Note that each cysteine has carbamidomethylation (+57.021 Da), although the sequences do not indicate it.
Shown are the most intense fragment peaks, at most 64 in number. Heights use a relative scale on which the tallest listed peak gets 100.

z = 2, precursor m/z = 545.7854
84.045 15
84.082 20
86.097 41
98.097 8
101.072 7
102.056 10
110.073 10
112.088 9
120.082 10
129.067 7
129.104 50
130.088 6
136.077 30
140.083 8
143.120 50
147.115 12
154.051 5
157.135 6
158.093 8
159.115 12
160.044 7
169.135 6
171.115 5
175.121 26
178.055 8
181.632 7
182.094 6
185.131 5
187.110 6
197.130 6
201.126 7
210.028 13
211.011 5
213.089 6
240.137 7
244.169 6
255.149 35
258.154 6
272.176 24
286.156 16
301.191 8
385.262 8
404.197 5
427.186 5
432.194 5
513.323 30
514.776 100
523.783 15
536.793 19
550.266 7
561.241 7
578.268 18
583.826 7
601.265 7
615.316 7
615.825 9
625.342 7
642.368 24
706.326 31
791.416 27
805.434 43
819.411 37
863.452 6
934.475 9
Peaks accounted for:
175.121,y1
272.176,y2
385.262,y3
513.323,y4
642.368,y5
805.434,y6
286.156,b2
578.268,b4
706.326,b5
819.411,b6
158.093,y1-NH3
255.149,y2-NH3
625.342,y5-NH3
432.194,b3-NH3
561.241,b4-NH3
102.056,a1
791.416,a6
536.793,precursor-H2O++
84.045,Imm-E-H2O
86.097,Imm-L/I
101.072,Imm-Q
112.088,Imm-R-NH3
136.077,Imm-Y
Best candidate: [Formyl]-TRYEQLPR
Confidence: moderate
Not ruled out: T[Formyl]RYEQLPR [very low]
Too few site-determining ions to place the modification firmly.
Protein match: Tight junction protein 1 (Tjp1, P39447)
Protein's organism: Mus musculus
Observed mass: 1089.556 Da

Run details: The sample comes from Mus musculus. Digestion was done with trypsin. Instrument and fragmentation method: Orbitrap Eclipse, HCD.